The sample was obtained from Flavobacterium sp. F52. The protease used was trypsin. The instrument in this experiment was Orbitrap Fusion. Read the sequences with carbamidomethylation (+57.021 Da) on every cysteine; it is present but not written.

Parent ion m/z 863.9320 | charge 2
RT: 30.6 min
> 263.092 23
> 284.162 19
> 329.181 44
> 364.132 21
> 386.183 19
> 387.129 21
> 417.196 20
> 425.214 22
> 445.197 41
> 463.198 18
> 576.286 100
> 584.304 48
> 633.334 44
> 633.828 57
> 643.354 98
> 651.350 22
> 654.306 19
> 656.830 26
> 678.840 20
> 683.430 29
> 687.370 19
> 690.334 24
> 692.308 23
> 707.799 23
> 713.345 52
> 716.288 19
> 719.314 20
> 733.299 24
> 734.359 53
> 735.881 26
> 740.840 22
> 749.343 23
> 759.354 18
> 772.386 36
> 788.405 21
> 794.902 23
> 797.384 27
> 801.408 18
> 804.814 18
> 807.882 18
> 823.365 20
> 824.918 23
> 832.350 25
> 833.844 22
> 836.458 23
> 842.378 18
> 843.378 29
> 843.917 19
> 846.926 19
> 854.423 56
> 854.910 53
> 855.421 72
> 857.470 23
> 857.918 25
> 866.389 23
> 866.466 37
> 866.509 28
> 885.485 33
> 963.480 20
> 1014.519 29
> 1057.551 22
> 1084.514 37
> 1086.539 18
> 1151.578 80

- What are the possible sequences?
  MMTVIHELEPSGVGAR
Estimated confidence: confident, 99%

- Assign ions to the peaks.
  [(263.092, "b2"), (364.132, "b3"), (445.197, "b4-H2O"), (463.198, "b4"), (576.286, "b5"), (643.354, "y7"), (654.306, "b12-H2O++"), (713.345, "b6"), (772.386, "y8"), (842.378, "b7"), (855.421, "p-NH3++"), (885.485, "y9"), (1014.519, "y10"), (1084.514, "b9"), (1151.578, "y11")]

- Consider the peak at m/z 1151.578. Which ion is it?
  At m/z 1151.578 the ion is y11, which denotes the last 11 residues (HELEPSGVGAR), charge 1+.

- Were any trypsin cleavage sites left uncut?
  Missed cleavages: none.

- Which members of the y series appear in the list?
  y7, y8, y9, y10 and y11.